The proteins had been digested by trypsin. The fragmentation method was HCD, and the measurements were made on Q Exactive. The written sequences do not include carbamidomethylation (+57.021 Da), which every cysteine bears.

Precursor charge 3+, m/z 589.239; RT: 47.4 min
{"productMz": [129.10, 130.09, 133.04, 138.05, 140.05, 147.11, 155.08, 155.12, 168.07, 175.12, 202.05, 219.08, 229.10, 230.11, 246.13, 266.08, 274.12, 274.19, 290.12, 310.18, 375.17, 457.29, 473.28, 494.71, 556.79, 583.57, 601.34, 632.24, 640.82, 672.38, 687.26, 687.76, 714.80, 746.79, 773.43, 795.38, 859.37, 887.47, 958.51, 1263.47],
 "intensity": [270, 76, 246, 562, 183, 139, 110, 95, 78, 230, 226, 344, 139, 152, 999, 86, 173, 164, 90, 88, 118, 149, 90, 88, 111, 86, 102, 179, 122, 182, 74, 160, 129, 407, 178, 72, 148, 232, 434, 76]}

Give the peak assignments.
129.10 y1-H2O | 130.09 y1-NH3 | 133.04 a1 | 147.11 y1 | 230.11 internal TQ | 246.13 a2 | 274.12 b2 | 310.18 y2 | 375.17 b3 | 494.71 y8++ | 583.57 prec-NH3+++ | 632.24 y10++ | 687.26 y11-H2O++ | 687.76 y11-NH3++ | 714.80 y12-CH4SO++ | 746.79 y12++ | 795.38 y7-CH4SO | 859.37 y7 | 1263.47 y10

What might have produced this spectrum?
CLTQCDEGGCM(ox)KYK, very high

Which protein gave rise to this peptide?
Toxin NvePTx1 (v1g239401, A7RMN1), residues 61 to 74.

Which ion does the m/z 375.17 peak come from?
For m/z 375.17, the assignment is b3: the first 3 residues (CLT), charge 1+.

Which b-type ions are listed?
b2 and b3.